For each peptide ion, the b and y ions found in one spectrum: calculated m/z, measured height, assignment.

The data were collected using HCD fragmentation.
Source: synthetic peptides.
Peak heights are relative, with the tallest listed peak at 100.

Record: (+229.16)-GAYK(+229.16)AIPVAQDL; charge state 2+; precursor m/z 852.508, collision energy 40
132.1019 ... 5 (y1+)
247.1288 ... 3 (y2+)
287.1917 ... 5 (b1+)
358.2288 ... 9 (b2+)
375.1874 ... 2 (y3+)
521.2921 ... 11 (b3+)
531.8392 ... 100 (b6++)
580.3656 ... 8 (b7++)
592.3660 ... 3 (y9++)
629.8998 ... 20 (b8++)
642.3457 ... 3 (y6+)
665.4184 ... 5 (b9++)
729.4477 ... 2 (b10++)
786.9611 ... 2 (b11++)
878.5500 ... 29 (b4+)
949.5871 ... 26 (b5+)
1062.6711 ... 10 (b6+)
1258.7924 ... 2 (b8+)

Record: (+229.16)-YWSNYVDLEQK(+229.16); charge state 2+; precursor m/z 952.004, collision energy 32
376.2757 ... 54 (y1+)
393.2336 ... 100 (b1+)
504.3343 ... 59 (y2+)
579.3129 ... 43 (b2+)
633.3769 ... 32 (y3+)
666.3448 ... 23 (b3+)
746.4610 ... 86 (y4+)
780.3878 ... 33 (b4+)
861.4879 ... 42 (y5+)
960.5563 ... 26 (y6+)
1042.5195 ... 18 (b6+)
1123.6196 ... 14 (y7+)
1157.5465 ... 50 (b7+)
1237.6626 ... 12 (y8+)
1270.6306 ... 11 (b8+)
1324.6946 ... 20 (y9+)
1399.6731 ... 11 (b9+)
1510.7739 ... 16 (y10+)
1527.7317 ... 4 (b10+)

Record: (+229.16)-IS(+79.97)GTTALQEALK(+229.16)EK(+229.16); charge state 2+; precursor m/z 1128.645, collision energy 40
343.2543 ... 63 (b1+)
376.2757 ... 100 (y1+)
505.3183 ... 38 (y2+)
510.2526 ... 4 (b2+)
567.2741 ... 3 (b3+)
708.9449 ... 5 (y8++)
744.4635 ... 4 (y9++)
794.9874 ... 5 (y10++)
862.5762 ... 46 (y3+)
874.0219 ... 4 (y12++)
975.6603 ... 23 (y4+)
1046.6974 ... 37 (y5+)
1175.7400 ... 23 (y6+)
1303.7986 ... 22 (y7+)
1416.8827 ... 14 (y8+)
1487.9198 ... 11 (y9+)
1588.9674 ... 8 (y10+)
1747.0366 ... 5 (y12+)

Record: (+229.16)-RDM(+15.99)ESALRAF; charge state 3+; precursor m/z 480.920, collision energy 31
166.0863 ... 43 (y1+)
193.6393 ... 5 (b1++)
237.1234 ... 17 (y2+)
251.1528 ... 54 (b2++)
324.6705 ... 7 (b3++)
393.2245 ... 13 (y3+)
468.2263 ... 35 (b6++)
501.2982 ... 10 (b2+)
506.3085 ... 47 (y4+)
524.7684 ... 16 (b7++)
577.3456 ... 65 (y5+)
664.3777 ... 100 (y6+)
793.4203 ... 27 (y7+)

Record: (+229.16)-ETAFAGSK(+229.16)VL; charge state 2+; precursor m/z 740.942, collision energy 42
231.1703 ... 12 (y2+)
359.2128 ... 100 (b1+)
460.2605 ... 69 (b2+)
531.2976 ... 97 (b3+)
588.4282 ... 22 (y3+)
625.8609 ... 33 (b8++)
678.3660 ... 72 (b4+)
732.4817 ... 41 (y5+)
749.4031 ... 41 (b5+)
803.5188 ... 31 (y6+)
806.4246 ... 26 (b6+)
893.4566 ... 22 (b7+)
950.5872 ... 17 (y7+)
1021.6243 ... 12 (y8+)
1122.6720 ... 13 (y9+)

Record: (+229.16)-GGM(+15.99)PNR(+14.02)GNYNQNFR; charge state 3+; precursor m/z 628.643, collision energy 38
175.1190 ... 82 (y1+)
287.1917 ... 9 (b1+)
322.1874 ... 20 (y2+)
344.2131 ... 35 (b2+)
436.2303 ... 13 (y3+)
491.2485 ... 42 (b3+)
522.2664 ... 13 (b8++)
564.2889 ... 16 (y4+)
591.7917 ... 12 (y9++)
603.7980 ... 14 (b9++)
660.8195 ... 19 (b10++)
678.3318 ... 36 (y5+)
697.3396 ... 100 (y11++)
702.3442 ... 13 (b5+)
724.8488 ... 30 (b11++)
781.8702 ... 9 (b12++)
841.3951 ... 41 (y6+)
955.4380 ... 22 (y7+)
1012.4595 ... 83 (y8+)

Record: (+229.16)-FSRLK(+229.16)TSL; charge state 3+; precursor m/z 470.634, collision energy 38
132.1019 ... 60 (y1+)
219.1339 ... 90 (y2+)
310.6895 ... 100 (b3++)
320.1816 ... 17 (y3+)
367.2315 ... 13 (b4++)
377.2386 ... 90 (b1+)
464.2707 ... 70 (b2+)
473.8160 ... 17 (y6++)
517.3320 ... 67 (y7++)
620.3718 ... 37 (b3+)
677.4395 ... 77 (y4+)
733.4558 ... 40 (b4+)
790.5236 ... 43 (y5+)

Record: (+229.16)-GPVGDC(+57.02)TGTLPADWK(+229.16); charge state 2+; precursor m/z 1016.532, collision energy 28
287.1917 ... 9 (b1+)
376.2757 ... 16 (y1+)
384.2444 ... 1 (b2+)
483.3128 ... 11 (b3+)
540.3343 ... 4 (b4+)
562.3550 ... 100 (y2+)
655.3613 ... 33 (b5+)
677.3820 ... 6 (y3+)
748.4191 ... 1 (y4+)
815.3919 ... 3 (b6+)
845.4719 ... 31 (y5+)
873.4401 ... 5 (y14++)
916.4396 ... 4 (b7+)
958.5559 ... 4 (y6+)
973.4611 ... 2 (b8+)
1059.6036 ... 2 (y7+)
1074.5087 ... 6 (b9+)
1116.6251 ... 3 (y8+)
1187.5928 ... 12 (b10+)
1217.6727 ... 1 (y9+)
1355.6826 ... 1 (b12+)
1377.7034 ... 5 (y10+)
1470.7096 ... 12 (b13+)
1549.7518 ... 1 (y12+)

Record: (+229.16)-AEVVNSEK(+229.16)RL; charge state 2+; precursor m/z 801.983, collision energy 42
301.2073 ... 51 (b1+)
430.2499 ... 100 (b2+)
529.3184 ... 51 (b3+)
587.3613 ... 10 (y8++)
628.3867 ... 28 (b4+)
645.4609 ... 45 (y3+)
658.3847 ... 11 (b8++)
736.4353 ... 16 (b9++)
742.4297 ... 19 (b5+)
829.4617 ... 10 (b6+)
861.5355 ... 12 (y5+)
958.5043 ... 31 (b7+)
975.5784 ... 19 (y6+)
1074.6469 ... 17 (y7+)
1173.7153 ... 18 (y8+)
1302.7579 ... 16 (y9+)
1315.7622 ... 9 (b8+)

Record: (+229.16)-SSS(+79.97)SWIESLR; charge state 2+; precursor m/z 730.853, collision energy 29
175.1190 ... 98 (y1+)
288.2030 ... 16 (y2+)
317.2022 ... 36 (b1+)
375.2350 ... 100 (y3+)
404.2343 ... 24 (b2+)
504.2776 ... 49 (y4+)
571.2326 ... 12 (b3+)
617.3617 ... 40 (y5+)
844.3440 ... 21 (b5+)
890.4730 ... 88 (y7+)
957.4280 ... 27 (b6+)
1086.4706 ... 28 (b7+)

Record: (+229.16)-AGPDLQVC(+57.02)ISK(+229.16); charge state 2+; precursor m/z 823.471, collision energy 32
301.2073 ... 35 (b1+)
358.2288 ... 23 (b2+)
376.2757 ... 26 (y1+)
455.2816 ... 1 (b3+)
463.3078 ... 38 (y2+)
570.3085 ... 100 (b4+)
576.3918 ... 15 (y3+)
644.8602 ... 1 (y9++)
683.3926 ... 15 (b5+)
736.4225 ... 43 (y4+)
811.4511 ... 34 (b6+)
835.4909 ... 30 (y5+)
910.5195 ... 25 (b7+)
963.5494 ... 18 (y6+)
1070.5502 ... 19 (b8+)
1076.6335 ... 55 (y7+)
1183.6343 ... 12 (b9+)
1191.6605 ... 4 (y8+)
1270.6663 ... 8 (b10+)
1288.7133 ... 18 (y9+)
1345.7347 ... 26 (y10+)

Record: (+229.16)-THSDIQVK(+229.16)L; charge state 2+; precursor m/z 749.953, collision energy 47
331.2179 ... 45 (b1+)
335.6715 ... 3 (b4++)
468.2768 ... 21 (b2+)
489.3598 ... 32 (y2+)
555.3088 ... 11 (b3+)
588.4282 ... 16 (y3+)
670.3358 ... 100 (b4+)
716.4868 ... 14 (y4+)
783.4199 ... 18 (b5+)
829.5709 ... 5 (y5+)
911.4784 ... 17 (b6+)

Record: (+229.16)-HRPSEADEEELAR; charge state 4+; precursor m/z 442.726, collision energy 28
175.1190 ... 17 (y1+)
180.1237 ... 3 (y3++)
246.1561 ... 40 (y2+)
341.5121 ... 3 (b7+++)
359.2401 ... 46 (y3+)
418.7325 ... 12 (b5++)
454.2510 ... 13 (b6++)
488.2827 ... 41 (y4+)
511.7645 ... 100 (b7++)
523.3303 ... 1 (b2+)
576.2858 ... 80 (b8++)
617.3253 ... 8 (y5+)
640.8071 ... 43 (b9++)
705.3284 ... 16 (b10++)